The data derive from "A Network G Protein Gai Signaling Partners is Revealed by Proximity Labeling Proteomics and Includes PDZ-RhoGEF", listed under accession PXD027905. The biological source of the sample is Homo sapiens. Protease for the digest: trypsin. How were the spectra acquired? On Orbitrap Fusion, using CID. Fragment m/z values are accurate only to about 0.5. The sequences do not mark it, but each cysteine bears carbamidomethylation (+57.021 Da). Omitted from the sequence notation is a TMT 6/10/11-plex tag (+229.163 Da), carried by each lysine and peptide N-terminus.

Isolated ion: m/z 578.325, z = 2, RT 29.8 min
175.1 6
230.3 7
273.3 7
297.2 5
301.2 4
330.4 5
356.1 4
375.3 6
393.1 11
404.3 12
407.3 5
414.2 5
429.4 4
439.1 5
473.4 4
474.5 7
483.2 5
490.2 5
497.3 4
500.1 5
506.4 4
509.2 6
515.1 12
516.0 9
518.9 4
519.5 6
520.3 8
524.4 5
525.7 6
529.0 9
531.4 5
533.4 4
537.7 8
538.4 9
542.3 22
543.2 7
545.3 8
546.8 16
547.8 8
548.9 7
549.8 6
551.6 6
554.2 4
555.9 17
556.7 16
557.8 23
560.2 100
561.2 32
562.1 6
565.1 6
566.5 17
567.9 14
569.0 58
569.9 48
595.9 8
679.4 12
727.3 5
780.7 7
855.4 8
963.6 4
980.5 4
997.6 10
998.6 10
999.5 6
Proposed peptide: AQHLQSSR
Conf.: strong, 95%
Also possible: none close
Elemental formula: C45[13C]4H83N16[15N]O15
Explained intensity: 21%
Cleavages seen: 6 of 7
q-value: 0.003
Protein's organism: Homo sapiens
Precursor neutral mass: 1154.635 Da
What each peak is: y1 = 175.1, a1 = 273.3, b1 = 301.2, b5++ = 404.3, b2 = 429.4, a3 = 538.4, b3 = 566.5, prec-H2O++ = 569.0, b4 = 679.4, y6 = 727.3, y7 = 855.4, b7-H2O = 963.6